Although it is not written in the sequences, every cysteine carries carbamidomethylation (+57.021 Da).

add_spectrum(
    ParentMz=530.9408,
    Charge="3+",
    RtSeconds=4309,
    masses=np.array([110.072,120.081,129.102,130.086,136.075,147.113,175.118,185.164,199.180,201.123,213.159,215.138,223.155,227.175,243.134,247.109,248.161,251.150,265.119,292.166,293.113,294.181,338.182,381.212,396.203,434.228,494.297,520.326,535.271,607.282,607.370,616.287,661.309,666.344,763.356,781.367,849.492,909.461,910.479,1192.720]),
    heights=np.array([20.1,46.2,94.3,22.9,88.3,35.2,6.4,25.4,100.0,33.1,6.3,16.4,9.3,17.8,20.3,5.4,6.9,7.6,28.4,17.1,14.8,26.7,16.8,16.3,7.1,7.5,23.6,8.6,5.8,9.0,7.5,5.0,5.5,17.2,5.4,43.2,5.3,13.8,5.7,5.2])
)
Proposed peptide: LIEYYKN(deam)GDLSFK
Chance of being right: 99%
Modifications: deamidation on N7
Elemental formula: C75H111N15O23
Calculated monoisotopic mass: 1589.7977 Da
Intensity explained: 79%
Cleavages seen: 8 of 12
Order taken from the database: E3-Y5, G8-D9
Labelled peaks: 120.081 (Imm-F) | 129.102 (y1-H2O+) | 130.086 (y1-NH3+) | 136.075 (Imm-Y) | 147.113 (y1+) | 199.180 (a2+) | 201.123 (int. LS) | 215.138 (int. IE-CO) | 227.175 (b2+) | 243.134 (int. IE) | 265.119 (int. EY-CO) | 292.166 (int. YK) | 293.113 (int. EY) | 294.181 (y2+) | 381.212 (y3+) | 494.297 (y4+) | 666.344 (y6+) | 763.356 (y7-H2O+) | 781.367 (y7+) | 909.461 (y8+)

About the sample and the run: The sample analysed here came from Homo sapiens. Sample details: material: cultured cells; fraction: HILIC fraction 12. The digesting enzyme was trypsin. For these spectra the fragmentation method was HCD.